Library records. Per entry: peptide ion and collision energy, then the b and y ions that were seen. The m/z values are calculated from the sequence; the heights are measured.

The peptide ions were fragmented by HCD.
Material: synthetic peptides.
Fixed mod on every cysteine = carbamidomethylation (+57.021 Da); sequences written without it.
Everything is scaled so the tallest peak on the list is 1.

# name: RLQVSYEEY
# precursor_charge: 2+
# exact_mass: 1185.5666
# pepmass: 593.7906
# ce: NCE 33
M/Z;Rel. Int.;label
182.08;0.74;y(1)
270.19;0.02;b(2)
292.68;0.03;b(5) 2+
311.12;0.05;y(2)
398.25;0.12;b(3)
440.17;0.01;y(3)
497.32;0.19;b(4)
584.35;0.36;b(5)
747.41;0.47;b(6)
876.46;1.00;b(7)
1005.50;0.62;b(8)

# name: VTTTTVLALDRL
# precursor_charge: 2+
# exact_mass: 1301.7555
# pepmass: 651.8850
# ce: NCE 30
M/Z;Rel. Int.;label
201.12;0.32;b(2)
288.20;0.14;y(2)
302.17;0.04;b(3)
403.23;0.20;y(3)
504.27;0.06;b(5)
516.31;0.30;y(4)
586.34;0.02;b(11) 2+
587.35;0.69;y(5)
603.33;0.02;b(6)
700.44;1.00;y(6)
716.42;0.02;b(7)
787.46;0.02;b(8)
799.50;0.49;y(7)
900.54;0.48;b(9)
1001.60;0.30;y(9)
1102.65;0.43;y(10)
1203.69;0.11;y(11)

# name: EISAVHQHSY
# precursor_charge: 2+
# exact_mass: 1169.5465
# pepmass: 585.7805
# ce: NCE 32
M/Z;Rel. Int.;label
182.08;0.17;y(1)
243.13;0.24;b(2)
269.11;0.39;y(2)
330.17;0.07;b(3)
336.15;0.10;y(5) 2+
383.20;0.35;b(7) 2+
385.68;0.11;y(6) 2+
401.20;0.08;b(4)
406.17;0.41;y(3)
421.20;0.10;y(7) 2+
451.73;0.04;b(8) 2+
464.72;0.43;y(8) 2+
495.24;0.18;b(9) 2+
500.27;0.03;b(5)
521.26;0.07;y(9) 2+
534.23;0.20;y(4)
637.33;0.08;b(6)
671.29;0.68;y(5)
765.39;0.12;b(7)
770.36;0.27;y(6)
841.40;0.19;y(7)
902.45;0.07;b(8)
928.43;1.00;y(8)
1041.51;0.02;y(9)

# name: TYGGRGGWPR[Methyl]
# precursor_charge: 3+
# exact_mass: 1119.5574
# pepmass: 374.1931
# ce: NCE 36
M/Z;Rel. Int.;label
189.13;0.26;y(1)
265.12;0.01;b(2)
286.19;0.21;y(2)
371.71;0.02;y(6) 2+
400.22;0.05;y(7) 2+
428.73;1.00;y(8) 2+
472.27;0.04;y(3)
510.26;0.30;y(9) 2+
529.29;0.11;y(4)
586.31;0.45;y(5)

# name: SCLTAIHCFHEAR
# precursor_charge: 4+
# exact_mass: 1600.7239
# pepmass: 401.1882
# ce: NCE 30
M/Z;Rel. Int.;label
175.12;0.13;y(1)
246.16;0.26;y(2)
248.07;0.17;b(2)
256.63;0.05;y(4) 2+
319.48;0.10;y(7) 3+
357.17;0.07;y(8) 3+
375.20;0.16;y(3)
380.85;0.05;y(9) 3+
410.18;0.14;y(6) 2+
414.53;0.10;y(10) 3+
478.71;1.00;y(7) 2+
512.26;0.19;y(4)
535.25;0.20;y(8) 2+
570.77;0.25;y(9) 2+
621.30;0.34;y(10) 2+
659.33;0.25;y(5)
677.84;0.02;y(11) 2+
819.36;0.49;y(6)
956.42;0.19;y(7)